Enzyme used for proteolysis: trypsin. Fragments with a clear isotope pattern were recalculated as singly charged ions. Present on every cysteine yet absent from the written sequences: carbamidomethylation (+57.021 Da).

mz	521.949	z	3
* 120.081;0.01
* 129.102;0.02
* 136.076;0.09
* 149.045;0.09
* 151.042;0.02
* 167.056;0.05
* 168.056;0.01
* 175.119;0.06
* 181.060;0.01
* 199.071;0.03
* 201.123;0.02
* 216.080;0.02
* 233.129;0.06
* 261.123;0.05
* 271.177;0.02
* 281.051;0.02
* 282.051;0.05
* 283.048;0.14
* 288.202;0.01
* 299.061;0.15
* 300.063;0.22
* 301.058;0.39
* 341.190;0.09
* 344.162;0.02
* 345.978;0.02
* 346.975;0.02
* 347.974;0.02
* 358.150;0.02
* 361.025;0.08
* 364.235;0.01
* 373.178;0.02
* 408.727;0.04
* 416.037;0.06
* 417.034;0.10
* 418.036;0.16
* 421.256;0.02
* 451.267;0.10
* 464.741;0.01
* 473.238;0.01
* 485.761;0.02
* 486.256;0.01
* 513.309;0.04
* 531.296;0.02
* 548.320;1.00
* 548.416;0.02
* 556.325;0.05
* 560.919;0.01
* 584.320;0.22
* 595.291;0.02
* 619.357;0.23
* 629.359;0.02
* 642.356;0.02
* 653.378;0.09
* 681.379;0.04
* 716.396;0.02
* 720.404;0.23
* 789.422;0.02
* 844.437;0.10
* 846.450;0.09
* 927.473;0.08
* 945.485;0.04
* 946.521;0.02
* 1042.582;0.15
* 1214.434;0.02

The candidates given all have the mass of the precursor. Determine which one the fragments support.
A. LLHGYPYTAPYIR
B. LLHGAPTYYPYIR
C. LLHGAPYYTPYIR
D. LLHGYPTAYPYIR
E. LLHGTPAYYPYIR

The peptide is LLHGYPYTAPYIR (A).

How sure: 0.99
Assignments:
136.076: Imm-Y
175.119: y1
233.129: internal YP-CO
261.123: internal YP
271.177: y2-NH3
288.202: y2
341.190: b6^2
358.150: internal HGY
364.235: b3
421.256: b4
451.267: y3
531.296: y4-NH3
548.320: y4
556.325: a5
584.320: b5
619.357: y5
653.378: a6
681.379: b6
720.404: y6
844.437: b7
927.473: b8-H2O
945.485: b8